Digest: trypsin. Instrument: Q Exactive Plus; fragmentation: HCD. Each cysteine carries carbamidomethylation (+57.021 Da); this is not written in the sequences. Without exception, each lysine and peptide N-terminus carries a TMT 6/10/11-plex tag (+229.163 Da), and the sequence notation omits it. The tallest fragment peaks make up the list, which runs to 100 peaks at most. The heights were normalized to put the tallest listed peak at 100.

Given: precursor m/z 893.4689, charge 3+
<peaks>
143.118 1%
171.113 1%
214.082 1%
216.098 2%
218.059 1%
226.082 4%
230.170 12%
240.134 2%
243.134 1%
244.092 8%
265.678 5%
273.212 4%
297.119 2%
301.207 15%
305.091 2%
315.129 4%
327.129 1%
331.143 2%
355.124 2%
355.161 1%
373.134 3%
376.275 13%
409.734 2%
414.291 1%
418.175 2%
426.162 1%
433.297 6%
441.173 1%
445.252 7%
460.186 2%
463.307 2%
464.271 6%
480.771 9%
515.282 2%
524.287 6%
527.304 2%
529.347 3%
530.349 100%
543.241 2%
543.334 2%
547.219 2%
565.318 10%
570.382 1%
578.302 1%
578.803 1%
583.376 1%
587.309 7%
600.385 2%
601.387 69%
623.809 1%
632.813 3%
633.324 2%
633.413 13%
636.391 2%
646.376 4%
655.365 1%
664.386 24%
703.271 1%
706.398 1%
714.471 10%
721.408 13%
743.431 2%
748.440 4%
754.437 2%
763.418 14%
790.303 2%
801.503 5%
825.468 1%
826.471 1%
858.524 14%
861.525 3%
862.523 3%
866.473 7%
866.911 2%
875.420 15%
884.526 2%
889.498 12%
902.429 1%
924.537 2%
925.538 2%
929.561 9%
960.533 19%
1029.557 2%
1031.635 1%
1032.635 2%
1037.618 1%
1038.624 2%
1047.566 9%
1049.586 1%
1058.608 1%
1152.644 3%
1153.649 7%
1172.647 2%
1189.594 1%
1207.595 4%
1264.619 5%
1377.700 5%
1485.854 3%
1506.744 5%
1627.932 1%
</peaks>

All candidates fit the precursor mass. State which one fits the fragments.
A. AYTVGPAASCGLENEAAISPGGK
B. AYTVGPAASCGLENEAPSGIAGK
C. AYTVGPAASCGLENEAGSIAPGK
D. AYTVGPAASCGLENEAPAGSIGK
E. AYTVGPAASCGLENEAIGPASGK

AYTVGPAASCGLENEAGSIAPGK, labeled C. Number of matched b and y ions: 19 for A, 19 for B, 24 for C, 20 for D and 19 for E.

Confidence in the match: 0.99
Peak identities: y1 +K = 376.275 | y2 +G = 433.297 | y3 +P = 530.349 | y3^2 = 265.678 | y4 +A = 601.387 | y5 +I = 714.471 | y6 +S = 801.503 | y7 +G = 858.524 | y8 +A = 929.561 | y9 +E = 1058.608 | y10 +N = 1172.647 | y22^2 = 1189.594 | b1 +A = 301.207 | b2 +Y = 464.271 | b3 +T = 565.318 | b4 +V = 664.386 | b5 +G = 721.408 | b7 +PA = 889.498 | b8 +A = 960.533 | b9 +S = 1047.566 | b10 +C = 1207.595 | b11 +G = 1264.619 | b12 +L = 1377.700 | b13 +E = 1506.744 | y4-H2O = 583.376 | b4-H2O = 646.376 | b9-H2O = 1029.557 | a1 = 273.212 | a4 = 636.391 | GL-CO internal = 143.118 | GL internal = 171.113 | AGS internal = 216.098 | CG internal = 218.059 | EN-H2O internal = 226.082 | PAA internal = 240.134 | LE internal = 243.134 | EN internal = 244.092 | NEA-H2O internal = 297.119 | SCG internal = 305.091 | NEA internal = 315.129 | CGL internal = 331.143 | ENE-H2O internal = 355.124 | ENE internal = 373.134 | SCGL internal = 418.175 | CGLE internal = 460.186 | intact tag = 230.170